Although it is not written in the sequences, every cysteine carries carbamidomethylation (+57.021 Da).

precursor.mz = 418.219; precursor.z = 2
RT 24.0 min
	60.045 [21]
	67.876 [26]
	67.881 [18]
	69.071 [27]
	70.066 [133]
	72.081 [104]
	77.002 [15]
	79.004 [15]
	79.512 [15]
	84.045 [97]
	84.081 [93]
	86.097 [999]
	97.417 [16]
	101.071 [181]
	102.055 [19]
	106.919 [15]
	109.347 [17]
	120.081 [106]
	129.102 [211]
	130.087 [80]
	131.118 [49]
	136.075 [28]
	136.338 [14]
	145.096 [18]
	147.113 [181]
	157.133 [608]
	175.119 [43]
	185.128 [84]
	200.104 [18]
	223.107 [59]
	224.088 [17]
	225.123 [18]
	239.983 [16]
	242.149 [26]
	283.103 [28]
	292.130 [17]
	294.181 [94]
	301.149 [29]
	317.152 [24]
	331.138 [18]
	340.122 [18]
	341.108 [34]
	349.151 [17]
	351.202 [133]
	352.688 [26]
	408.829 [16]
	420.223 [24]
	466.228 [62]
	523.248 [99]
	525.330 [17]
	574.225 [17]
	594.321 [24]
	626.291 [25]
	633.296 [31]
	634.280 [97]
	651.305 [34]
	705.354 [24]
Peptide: AIQGN[+0.9840]GFK
Chance of being right: 99%
Competing matches: none found
Modified residues: deamidation on N5 | Molecular formula: C37H58N10O12 | Bond coverage: 6 of 7 | Precursor neutral mass: 834.423 Da | Order not fixed by the main ion series: A1-I2
Annotation: 84.045 immonium Q-NH3, 84.081 immonium K-NH3, 86.097 immonium L/I, 101.071 immonium Q, 120.081 immonium F, 129.102 y(1)-H2O, 130.087 y(1)-NH3, 147.113 y(1), 157.133 a(2), 185.128 b(2), 242.149 internal IQ, 294.181 y(2), 351.202 y(3), 466.228 y(4), 523.248 y(5), 634.280 y(6)-NH3, 651.305 y(6)

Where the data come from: The digesting enzyme was trypsin. Mass spectrometer Q Exactive, fragmentation HCD.